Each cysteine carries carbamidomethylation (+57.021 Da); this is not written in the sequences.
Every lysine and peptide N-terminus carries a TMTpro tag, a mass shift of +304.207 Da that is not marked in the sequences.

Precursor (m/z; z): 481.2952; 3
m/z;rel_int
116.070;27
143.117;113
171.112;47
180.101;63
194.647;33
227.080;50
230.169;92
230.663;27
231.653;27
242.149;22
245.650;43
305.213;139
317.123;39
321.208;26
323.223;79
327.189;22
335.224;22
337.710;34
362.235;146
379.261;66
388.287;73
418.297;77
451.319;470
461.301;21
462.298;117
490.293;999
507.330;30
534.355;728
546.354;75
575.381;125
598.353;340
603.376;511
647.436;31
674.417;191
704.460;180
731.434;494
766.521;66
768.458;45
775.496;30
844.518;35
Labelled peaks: 451.32: y1+, 598.35: y2+, 768.46: y4+, 362.24: b1+, 490.29: b2+, 603.38: b3+, 674.42: b4+, 731.43: b5+, 844.52: b6+, 534.36: y2-CH4SO+, 647.44: y3-CH4SO+, 704.46: y4-CH4SO+, 775.50: y5-CH4SO+, 462.30: a2+, 575.38: a3+, 143.12: internal GL-CO, 171.11: internal GL, 242.15: internal QI, 305.21: whole tag
Sequence: GQIAGLM(+15.99)K, probability 99%
PTMs: oxidation on M7; Measured neutral mass: 1440.864 Da; Residues the ladder does not order: none

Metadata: Protease for the digest: trypsin. The spectra were recorded on Orbitrap Exploris 480. Fragment peaks have been charge-reduced to 1+ wherever their charge could be determined.